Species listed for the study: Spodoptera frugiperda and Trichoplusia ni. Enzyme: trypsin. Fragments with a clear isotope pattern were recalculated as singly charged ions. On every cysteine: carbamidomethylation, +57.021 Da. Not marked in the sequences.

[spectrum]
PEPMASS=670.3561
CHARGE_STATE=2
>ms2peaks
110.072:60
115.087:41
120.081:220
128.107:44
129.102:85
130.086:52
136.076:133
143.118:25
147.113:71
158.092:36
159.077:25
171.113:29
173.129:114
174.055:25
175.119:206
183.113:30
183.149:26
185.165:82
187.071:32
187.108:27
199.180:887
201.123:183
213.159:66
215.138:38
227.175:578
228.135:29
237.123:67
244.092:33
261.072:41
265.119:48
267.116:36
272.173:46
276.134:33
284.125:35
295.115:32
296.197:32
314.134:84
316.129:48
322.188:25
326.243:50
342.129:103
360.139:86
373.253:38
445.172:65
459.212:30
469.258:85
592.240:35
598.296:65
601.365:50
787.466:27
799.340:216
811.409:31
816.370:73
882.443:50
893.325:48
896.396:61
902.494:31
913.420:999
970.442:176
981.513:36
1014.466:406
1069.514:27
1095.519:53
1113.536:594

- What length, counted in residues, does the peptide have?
  A total of 10 residues.

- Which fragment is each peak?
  {"120.081": "imm(F)", "158.092": "y1-NH3", "173.129": "internal VT-CO", "175.119": "y1", "183.113": "internal VT-H2O", "185.165": "internal IV-CO", "199.180": "a2", "201.123": "internal VT", "213.159": "internal IV", "227.175": "b2", "316.129": "internal PW[Dioxidation]", "322.188": "y2", "326.243": "b3", "445.172": "internal PW[Dioxidation]E", "469.258": "y3", "592.240": "internal PW[Dioxidation]EF", "598.296": "y4", "799.340": "y5-NH3", "816.370": "y5", "896.396": "y6-NH3", "913.420": "y6", "1014.466": "y7", "1095.519": "y8-H2O", "1113.536": "y8"}

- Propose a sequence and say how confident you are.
  LIVTPW[Dioxidation]EFFR (high, 90%)

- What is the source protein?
  Mannosyltransferase (LOC118281962, A0A9R0DL81, Spodoptera frugiperda), residues 231 to 240 (shared; other genes: 2).

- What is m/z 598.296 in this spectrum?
  You are looking at y4 at m/z 598.296, which corresponds to the last 4 residues (EFFR), charge 1+.

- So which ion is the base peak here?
  The peak at m/z 913.420 belongs to y6, i.e. the last 6 residues (PWEFFR), charge 1+.

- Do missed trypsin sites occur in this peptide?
  Missed cleavages: none.